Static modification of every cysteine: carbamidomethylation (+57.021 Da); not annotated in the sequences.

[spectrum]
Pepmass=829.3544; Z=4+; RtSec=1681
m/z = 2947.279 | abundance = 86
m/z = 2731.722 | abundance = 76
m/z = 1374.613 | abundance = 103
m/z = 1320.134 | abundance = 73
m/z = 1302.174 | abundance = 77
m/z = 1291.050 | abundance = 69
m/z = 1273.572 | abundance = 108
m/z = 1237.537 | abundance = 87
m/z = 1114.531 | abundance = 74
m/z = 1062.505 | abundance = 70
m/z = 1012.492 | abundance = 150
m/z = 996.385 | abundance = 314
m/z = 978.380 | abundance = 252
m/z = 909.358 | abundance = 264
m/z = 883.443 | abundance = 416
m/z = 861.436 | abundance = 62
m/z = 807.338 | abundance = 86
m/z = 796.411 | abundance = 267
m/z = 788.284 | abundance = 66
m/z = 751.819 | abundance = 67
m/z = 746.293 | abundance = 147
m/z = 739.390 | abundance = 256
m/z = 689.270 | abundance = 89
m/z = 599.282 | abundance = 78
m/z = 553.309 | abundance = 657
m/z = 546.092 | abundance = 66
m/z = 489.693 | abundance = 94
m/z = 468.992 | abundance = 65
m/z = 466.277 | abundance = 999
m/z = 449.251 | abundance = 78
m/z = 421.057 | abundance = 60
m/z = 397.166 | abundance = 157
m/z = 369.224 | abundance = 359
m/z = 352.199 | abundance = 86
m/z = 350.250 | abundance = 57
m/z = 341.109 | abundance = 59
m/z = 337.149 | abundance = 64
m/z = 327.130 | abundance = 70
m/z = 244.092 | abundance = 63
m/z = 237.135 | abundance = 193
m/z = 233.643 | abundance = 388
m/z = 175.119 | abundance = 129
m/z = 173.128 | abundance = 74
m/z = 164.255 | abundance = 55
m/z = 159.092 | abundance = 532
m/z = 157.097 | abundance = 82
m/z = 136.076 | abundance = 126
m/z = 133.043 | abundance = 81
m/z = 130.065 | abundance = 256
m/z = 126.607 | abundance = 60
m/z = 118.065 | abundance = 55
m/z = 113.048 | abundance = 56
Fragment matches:
y1 +R 175.119
y3 +PP 369.224
y4 +P 466.277
y4²⁺ 233.643
y5 +S 553.309
y6 +W 739.390
y7 +G 796.411
y8 +S 883.443
y9 +E 1012.492
y11 +CT 1273.572
y12 +T 1374.613
b2 +VH 237.135
b3 +C 397.166
b5 +YE 689.270
b6 +G 746.293
b7 +Y 909.358
b8 +S 996.385
b10 +LQ 1237.537
y3-NH3 352.199
y4-NH3 449.251
b8-H2O 978.380
b8-H2O²⁺ 489.693
internal DQ 244.092
C(cam) immonium 133.043
Y immonium 136.076
W immonium 159.092
Possible peptides:
#1 VHCYEGYSLQNDQNTMTCTESGWSPPPR, 99%
Molecular formula: C139H204N40O49S3
Theoretical neutral mass: 3313.3863 Da
Bond coverage: 17 of 27
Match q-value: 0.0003
Neutral mass: 3313.388 Da

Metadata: Digestion enzyme: trypsin. The mass spectrometer was Q Exactive.